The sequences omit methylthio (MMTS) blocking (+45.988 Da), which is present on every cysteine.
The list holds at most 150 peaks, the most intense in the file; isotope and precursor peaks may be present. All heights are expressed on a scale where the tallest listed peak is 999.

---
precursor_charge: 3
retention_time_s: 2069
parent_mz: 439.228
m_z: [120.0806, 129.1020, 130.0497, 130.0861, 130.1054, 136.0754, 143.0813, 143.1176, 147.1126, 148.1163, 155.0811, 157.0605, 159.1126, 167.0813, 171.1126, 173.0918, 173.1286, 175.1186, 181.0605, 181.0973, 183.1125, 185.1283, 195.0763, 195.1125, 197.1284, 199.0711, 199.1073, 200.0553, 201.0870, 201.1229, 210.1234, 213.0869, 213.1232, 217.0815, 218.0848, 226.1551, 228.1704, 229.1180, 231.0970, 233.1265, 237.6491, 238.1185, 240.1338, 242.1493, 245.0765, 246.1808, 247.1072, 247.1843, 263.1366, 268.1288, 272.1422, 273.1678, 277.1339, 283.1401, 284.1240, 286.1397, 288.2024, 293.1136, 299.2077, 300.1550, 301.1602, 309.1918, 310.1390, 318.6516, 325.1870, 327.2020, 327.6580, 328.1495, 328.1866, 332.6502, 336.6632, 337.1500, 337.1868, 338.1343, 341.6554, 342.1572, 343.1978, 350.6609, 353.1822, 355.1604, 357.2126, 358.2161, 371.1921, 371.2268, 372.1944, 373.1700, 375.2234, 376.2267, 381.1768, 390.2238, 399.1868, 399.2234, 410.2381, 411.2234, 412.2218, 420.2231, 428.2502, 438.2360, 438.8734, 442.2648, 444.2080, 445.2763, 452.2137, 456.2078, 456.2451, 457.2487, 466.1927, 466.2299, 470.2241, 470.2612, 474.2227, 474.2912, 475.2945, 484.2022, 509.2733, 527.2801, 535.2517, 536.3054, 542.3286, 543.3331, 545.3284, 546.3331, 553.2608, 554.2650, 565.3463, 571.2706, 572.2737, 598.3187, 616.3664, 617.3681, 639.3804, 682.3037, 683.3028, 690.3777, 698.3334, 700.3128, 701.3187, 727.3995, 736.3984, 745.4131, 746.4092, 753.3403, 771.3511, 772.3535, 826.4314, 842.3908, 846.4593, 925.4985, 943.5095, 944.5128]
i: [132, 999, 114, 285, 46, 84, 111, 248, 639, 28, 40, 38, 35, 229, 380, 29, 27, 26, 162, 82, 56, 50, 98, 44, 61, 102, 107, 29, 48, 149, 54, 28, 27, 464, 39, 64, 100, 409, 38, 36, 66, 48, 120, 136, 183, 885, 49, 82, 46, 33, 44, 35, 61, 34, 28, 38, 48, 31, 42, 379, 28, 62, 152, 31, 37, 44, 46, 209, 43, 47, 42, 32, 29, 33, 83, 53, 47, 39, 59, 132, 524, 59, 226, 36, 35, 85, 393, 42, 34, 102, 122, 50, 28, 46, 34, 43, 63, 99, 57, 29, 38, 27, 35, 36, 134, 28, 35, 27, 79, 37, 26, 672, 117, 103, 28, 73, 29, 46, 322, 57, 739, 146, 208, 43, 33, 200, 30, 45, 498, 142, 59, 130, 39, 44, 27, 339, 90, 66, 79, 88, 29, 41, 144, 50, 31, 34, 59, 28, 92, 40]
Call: DEKPTEAAVEVK - confident, 99%
Mods: none
Formula: C56H94N14O22
Explained intensity: 76%
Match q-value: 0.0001
Ions assigned: y1-H2O 129.1020 | y1-NH3 130.0861 | y1-H2O isotope 130.1054 | AA internal 143.0813 | AV-CO internal 143.1176 | y1 147.1126 | y1 isotope 148.1163 | AV internal 171.1126 | EA-CO internal 173.0918 | PT-H2O internal 181.0973 | PT internal 199.1073 | EA internal 201.0870 | VE-CO internal 201.1229 | TE-H2O internal 213.0869 | a2 217.0815 | a2 isotope 218.0848 | KP internal 226.1551 | y2-H2O 228.1704 | VE internal 229.1180 | TE internal 231.0970 | y4^2+ 237.6491 | AAV internal 242.1493 | b2 245.0765 | y2 246.1808 | y2 isotope 247.1843 | y5^2+ 273.1678 | b5-H2O^2+ 277.1339 | b5^2+ 286.1397 | AVE internal 300.1550 | AVE internal isotope 301.1602 | KPT-H2O internal 309.1918 | PTE-H2O internal 310.1390 | KPT internal 327.2020 | PTE internal 328.1495 | VEV internal 328.1866 | b6-H2O^2+ 341.6554 | b6-H2O^2+ isotope 342.1572 | b6^2+ 350.6609 | b3-H2O 355.1604 | y3-H2O 357.2126 | y3-H2O isotope 358.2161 | EAAV internal 371.1921 | EAAV internal isotope 372.1944 | b3 373.1700 | y3 375.2234 | y3 isotope 376.2267 | PTEA internal 399.1868 | AVEV internal 399.2234 | b4-H2O 452.2137 | EKPT internal 456.2451 | EKPT internal isotope 457.2487 | b4 470.2241 | y4 474.2912 | y4 isotope 475.2945 | y10^2+ 536.3054 | y5 545.3284 | y5 isotope 546.3331 | b5-H2O 553.2608 | b5-H2O isotope 554.2650 | b5 571.2706 | b5 isotope 572.2737 | y6 616.3664 | y6 isotope 617.3681 | b6-H2O 682.3037 | b6-H2O isotope 683.3028 | b6 700.3128 | b6 isotope 701.3187 | y7-H2O 727.3995 | y7 745.4131 | b7-H2O 753.3403 | b7 771.3511 | b7 isotope 772.3535 | b8 842.3908 | y8 846.4593 | y9-H2O 925.4985 | y9 943.5095 | y9 isotope 944.5128

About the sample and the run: The sample under study is from Marchantia polymorpha. Digest: trypsin. Tandem mass spectra were obtained on Orbitrap Exploris 480 by means of HCD fragmentation.